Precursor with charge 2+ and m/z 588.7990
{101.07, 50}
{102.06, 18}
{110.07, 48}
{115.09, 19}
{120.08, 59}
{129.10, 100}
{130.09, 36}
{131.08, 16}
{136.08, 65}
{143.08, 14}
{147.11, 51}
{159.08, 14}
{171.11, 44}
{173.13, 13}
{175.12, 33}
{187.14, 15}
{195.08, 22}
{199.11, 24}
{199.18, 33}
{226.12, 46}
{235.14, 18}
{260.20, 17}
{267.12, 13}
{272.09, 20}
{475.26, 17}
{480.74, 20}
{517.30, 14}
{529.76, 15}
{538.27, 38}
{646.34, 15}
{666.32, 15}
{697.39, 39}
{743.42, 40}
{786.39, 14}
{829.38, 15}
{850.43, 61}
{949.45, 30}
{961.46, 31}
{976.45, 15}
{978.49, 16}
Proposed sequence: TPQGFEEQLK
Certainty: 99%
Mods: none; Chemical formula: C52H81N13O18; Monoisotopic mass: 1175.5823 Da; Intensity explained: 51%; Bond coverage: 7 of 9; Protein's organism: Drosophila melanogaster
Peak annotations:
y1-H2O	129.10
y7	850.43
imm F	120.08
y1	147.11
imm Q	101.07
a2	171.11
y9^2	538.27
y1-NH3	130.09
y8-NH3	961.46
b2	199.11
y8-H2O^2	480.74
imm E	102.06
y2	260.20
y8	978.49
y5	646.34
y9-NH3^2	529.76
y4	517.30

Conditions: Sampled organism(s): Drosophila melanogaster. Protein cleavage by trypsin. Fragment spectra were generated by HCD and measured on Q Exactive.